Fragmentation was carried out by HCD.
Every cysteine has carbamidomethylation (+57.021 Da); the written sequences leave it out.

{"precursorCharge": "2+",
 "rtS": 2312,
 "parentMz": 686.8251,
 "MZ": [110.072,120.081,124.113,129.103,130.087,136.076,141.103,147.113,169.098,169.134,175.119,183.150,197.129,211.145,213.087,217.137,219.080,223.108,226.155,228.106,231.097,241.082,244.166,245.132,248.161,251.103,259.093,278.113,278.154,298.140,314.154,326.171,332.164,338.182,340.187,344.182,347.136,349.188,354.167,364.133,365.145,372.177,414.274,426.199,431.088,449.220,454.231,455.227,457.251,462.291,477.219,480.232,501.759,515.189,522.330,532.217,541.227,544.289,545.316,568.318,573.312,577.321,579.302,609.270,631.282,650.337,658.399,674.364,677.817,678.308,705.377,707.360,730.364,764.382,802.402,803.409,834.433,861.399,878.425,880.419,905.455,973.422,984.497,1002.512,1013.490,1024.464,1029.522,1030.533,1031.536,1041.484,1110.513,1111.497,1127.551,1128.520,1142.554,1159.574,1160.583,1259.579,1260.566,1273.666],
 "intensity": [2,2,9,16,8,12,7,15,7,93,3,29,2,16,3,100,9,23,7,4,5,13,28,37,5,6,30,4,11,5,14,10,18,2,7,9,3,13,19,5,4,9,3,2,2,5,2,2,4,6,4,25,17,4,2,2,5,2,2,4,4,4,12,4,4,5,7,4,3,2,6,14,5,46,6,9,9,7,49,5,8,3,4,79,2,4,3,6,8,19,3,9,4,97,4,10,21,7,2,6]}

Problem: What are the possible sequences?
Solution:
1. IMSYNGGAVMAMK (prob. 99%)

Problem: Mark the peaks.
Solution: 129.10 (y1-H2O); 130.09 (y1-NH3); 136.08 (imm. Y); 147.11 (y1); 217.14 (a2); 219.08 (internal MS); 223.11 (internal SY-CO); 245.13 (b2); 251.10 (internal SY); 278.11 (internal YN); 278.15 (y2); 314.15 (b3-H2O); 332.16 (b3); 347.14 (internal SYN-H2O); 349.19 (y3); 365.15 (internal SYN); 477.22 (b4-H2O); 480.23 (y4); 579.30 (y5); 609.27 (b5); 650.34 (y6); 677.82 (p-H2O(2+)); 678.31 (p-NH3(2+)); 707.36 (y7); 764.38 (y8); 861.40 (y9-NH3); 878.43 (y9); 1024.46 (b10); 1041.48 (y10); 1110.51 (y11-H2O); 1111.50 (y11-NH3); 1128.52 (y11)